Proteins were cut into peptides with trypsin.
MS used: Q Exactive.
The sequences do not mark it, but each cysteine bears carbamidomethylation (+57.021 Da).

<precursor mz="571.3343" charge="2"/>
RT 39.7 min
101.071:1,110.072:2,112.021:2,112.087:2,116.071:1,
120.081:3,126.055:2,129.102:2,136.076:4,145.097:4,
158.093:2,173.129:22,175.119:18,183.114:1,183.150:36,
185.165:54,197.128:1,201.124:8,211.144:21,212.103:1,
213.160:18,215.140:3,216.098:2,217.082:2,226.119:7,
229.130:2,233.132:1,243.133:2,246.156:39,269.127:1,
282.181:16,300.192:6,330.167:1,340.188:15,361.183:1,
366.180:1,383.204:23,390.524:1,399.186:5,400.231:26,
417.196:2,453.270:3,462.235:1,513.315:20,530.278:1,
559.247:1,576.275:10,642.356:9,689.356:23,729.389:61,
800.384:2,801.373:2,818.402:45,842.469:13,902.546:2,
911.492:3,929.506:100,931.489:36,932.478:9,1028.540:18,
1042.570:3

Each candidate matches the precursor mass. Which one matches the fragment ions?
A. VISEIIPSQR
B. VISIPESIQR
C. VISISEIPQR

Option: C; peptide: VISISEIPQR.

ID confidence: 99%
Matched peaks: y1 (175.119); y3 (400.231); y4 (513.315); y5 (642.356); y6 (729.389); y7 (842.469); y8 (929.506); b2 (213.160); b3 (300.192); y1-17 (158.093); y3-17 (383.204); y8-18 (911.492); b3-18 (282.181); a2 (185.165); int(IS-28) (173.129); int(IS-18) (183.114); int(IS) (201.124); int(EI-28) (215.140); int(SE) (217.082); int(PQ) (226.119); int(EI) (243.133); int(ISE) (330.167); int(EIP) (340.188); int(SISE) (417.196); immonium Q (101.071); immonium R-17 (112.087)
Likely interfering peptide: IPLELNTDAR, charge 2, m/z 571.32; its peaks: b2 (211.144); y2 (246.156); y3 (361.183); b4 (453.270); y5 (576.275); y6 (689.356); y7 (818.402); y8 (931.489); y9 (1028.540)